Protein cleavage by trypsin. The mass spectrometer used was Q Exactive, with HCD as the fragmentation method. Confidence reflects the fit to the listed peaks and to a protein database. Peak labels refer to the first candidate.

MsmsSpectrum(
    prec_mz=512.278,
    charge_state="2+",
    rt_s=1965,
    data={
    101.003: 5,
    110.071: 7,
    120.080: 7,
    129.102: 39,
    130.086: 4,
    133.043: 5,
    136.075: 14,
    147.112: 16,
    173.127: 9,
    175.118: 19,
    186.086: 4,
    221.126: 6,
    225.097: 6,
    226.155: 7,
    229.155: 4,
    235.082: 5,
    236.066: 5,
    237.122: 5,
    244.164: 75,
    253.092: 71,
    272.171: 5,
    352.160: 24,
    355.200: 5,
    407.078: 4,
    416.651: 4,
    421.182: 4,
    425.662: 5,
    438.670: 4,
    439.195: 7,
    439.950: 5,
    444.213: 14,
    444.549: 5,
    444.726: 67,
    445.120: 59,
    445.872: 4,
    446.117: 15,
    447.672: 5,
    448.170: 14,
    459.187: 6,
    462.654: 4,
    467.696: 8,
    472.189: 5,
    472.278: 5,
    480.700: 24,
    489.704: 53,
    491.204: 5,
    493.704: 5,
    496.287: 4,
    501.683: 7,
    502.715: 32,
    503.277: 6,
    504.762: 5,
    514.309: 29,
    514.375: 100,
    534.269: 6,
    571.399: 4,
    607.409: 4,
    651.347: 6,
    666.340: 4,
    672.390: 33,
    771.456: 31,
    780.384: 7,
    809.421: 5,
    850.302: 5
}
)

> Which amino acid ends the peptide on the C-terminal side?
That is lysine (K).

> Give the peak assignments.
147.112 is y(1), 244.164 is y(2), 472.278 is y(4), 672.390 is y(6), 771.456 is y(7), 253.092 is b(2), 352.160 is b(3), 439.195 is b(4), 651.347 is b(6), 780.384 is b(7), 129.102 is y(1)-H2O, 130.086 is y(1)-NH3, 226.155 is y(2)-H2O, 355.200 is y(3)-H2O, 235.082 is b(2)-H2O, 421.182 is b(4)-H2O, 534.269 is b(5)-H2O, 225.097 is a(2), 110.071 is immonium H

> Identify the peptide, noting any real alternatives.
DHVSIVEPK (0.99)

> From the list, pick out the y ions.
y1, y2, y4, y6 and y7.